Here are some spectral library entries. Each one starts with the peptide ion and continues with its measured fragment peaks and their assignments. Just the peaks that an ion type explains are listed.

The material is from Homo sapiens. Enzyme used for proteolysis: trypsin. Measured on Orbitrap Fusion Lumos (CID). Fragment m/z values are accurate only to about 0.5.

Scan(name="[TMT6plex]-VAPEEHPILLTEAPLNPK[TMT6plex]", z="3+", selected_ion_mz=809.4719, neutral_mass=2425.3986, m_z=[376.24, 473.35, 474.30, 551.82, 608.33, 626.37, 665.05, 706.36, 715.51, 770.99, 780.04, 797.58, 798.43, 863.96, 868.54, 869.56, 901.12, 920.62, 977.72, 997.62, 1025.95, 1098.66, 1102.62], ab=[20, 38, 8, 23, 43, 15, 36, 39, 11, 47, 58, 100, 21, 8, 30, 13, 10, 17, 52, 40, 17, 15, 7], label=["y1", "y2", "y2 iso1", "b8++", "b9++ or b4-H2O", "b4", "b10++", "b11-H2O++", "b11++", "b12-H2O++", "b12++", "y5", "y5 iso1", "b14++", "y6", "y6 iso1", "y14++", "b15++", "b16++", "y7", "b17++", "y8", "b8"])
Certainty: confident, 99%

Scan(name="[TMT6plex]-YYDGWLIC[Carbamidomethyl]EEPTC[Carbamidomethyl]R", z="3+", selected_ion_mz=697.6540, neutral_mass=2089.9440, m_z=[335.24, 419.15, 457.82, 467.34, 476.18, 514.31, 523.85, 532.62, 533.31, 534.22, 570.84, 589.33, 645.35, 650.80, 662.33, 663.37, 715.41, 728.37, 779.94, 791.37, 792.28, 914.41, 915.54, 950.03, 951.38, 952.48, 958.99, 1027.58, 1028.57, 1064.45, 1140.61, 1141.66, 1300.66], ab=[5, 31, 9, 10, 39, 57, 8, 35, 100, 15, 82, 20, 8, 24, 51, 8, 11, 8, 38, 40, 6, 39, 8, 9, 80, 10, 6, 76, 17, 16, 87, 14, 8], label=["y2", "y3-NH3", "b5++", "y7-H2O++", "y7++", "b6++", "y8-H2O++", "y8++", "y4", "y4 iso1", "b7++", "y9++", "y5-NH3", "b8++", "y5", "y5 iso1", "b9++", "b4", "b10++", "y6", "y6 iso1", "b5", "b5 iso1", "b13-H2O++", "y7", "y7 iso1", "b13++", "b6", "b6 iso1", "y8", "b7", "b7 iso1", "b8"])
Certainty: confident, 99%

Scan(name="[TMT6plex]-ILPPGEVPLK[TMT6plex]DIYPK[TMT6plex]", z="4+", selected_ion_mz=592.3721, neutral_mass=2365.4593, m_z=[376.28, 377.30, 468.25, 473.36, 474.41, 636.41, 637.40, 716.65, 836.56, 837.55, 866.21, 935.59, 936.60], ab=[81, 21, 31, 63, 9, 35, 7, 100, 23, 8, 28, 24, 9], label=["y1", "y1 iso1", "b7++", "y2", "y2 iso1", "y3", "y3 iso1", "y8++", "b6", "b6 iso1", "b12++", "b7", "b7 iso1"])
Certainty: confident, 99%

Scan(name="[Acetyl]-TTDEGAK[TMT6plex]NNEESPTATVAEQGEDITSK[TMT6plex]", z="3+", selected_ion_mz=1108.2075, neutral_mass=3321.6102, m_z=[376.21, 564.38, 774.66, 792.48, 793.51, 888.83, 900.15, 909.01, 923.11, 950.65, 974.55, 978.54, 979.55, 996.63, 1044.39, 1089.56, 1201.68, 1235.65, 1236.57, 1306.70, 1307.73, 1323.86, 1331.68, 1354.07, 1371.23, 1380.55, 1405.73, 1460.71, 1461.70, 1506.67, 1547.64, 1548.80, 1816.92], ab=[33, 67, 14, 31, 15, 75, 36, 31, 16, 22, 17, 100, 31, 38, 21, 36, 28, 40, 18, 58, 29, 27, 24, 34, 20, 64, 17, 65, 51, 16, 65, 44, 21], label=["y1", "y3", "b12++", "y5", "y5 iso1", "y15++", "b15-H2O++", "b15++", "y16-H2O++", "b16-H2O++", "b7", "y7", "y7 iso1", "y17++", "b18++", "y8-NH3", "b21++", "y9", "y9 iso1", "y10", "y10 iso1", "b23++", "b10", "y21++", "b24-H2O++", "b24++", "y11", "b11", "b11 iso1", "y12", "b12", "b12 iso1", "b15"])
Certainty: confident, 99%

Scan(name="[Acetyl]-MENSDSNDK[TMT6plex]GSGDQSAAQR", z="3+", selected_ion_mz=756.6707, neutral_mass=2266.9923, m_z=[303.12, 374.22, 445.32, 488.74, 504.19, 532.31, 589.11, 619.22, 637.93, 646.89, 660.41, 667.48, 675.37, 699.06, 706.32, 709.95, 716.07, 718.85, 724.72, 738.40, 747.66, 773.14, 775.46, 781.97, 795.99, 825.48, 832.44, 833.38, 859.96, 868.97, 874.02, 882.98, 903.58, 912.36, 919.45, 926.57, 935.32, 938.98, 947.99, 974.66, 976.48, 977.58, 983.39, 1047.74, 1292.59], ab=[16, 35, 33, 19, 22, 40, 12, 14, 28, 57, 13, 32, 22, 100, 18, 27, 12, 34, 72, 47, 32, 11, 21, 39, 13, 54, 58, 16, 31, 18, 17, 60, 30, 47, 15, 52, 11, 65, 26, 44, 68, 12, 56, 25, 20], label=["b2 or y2", "y3", "y4", "y10++", "b4", "y5", "y15+++", "b5", "b9-H2O++", "b9++", "y6", "y11++", "b10++", "y18+++", "b6", "b11-H2O++", "y12-H2O++", "b11++", "y12++", "b12-H2O++", "b12++", "y13-H2O++", "y7", "y13++", "b13-H2O++", "y14++", "y8", "y8 iso1", "b14-H2O++", "b14++", "y15-H2O++", "y15++", "b15-H2O++", "b15++", "y9", "y16++", "b8", "b16-H2O++", "b16++", "b17-H2O++ or y17-H2O++", "y10", "y10 iso1", "b17++ or y17++", "b18++", "b9"])
Certainty: confident, 99%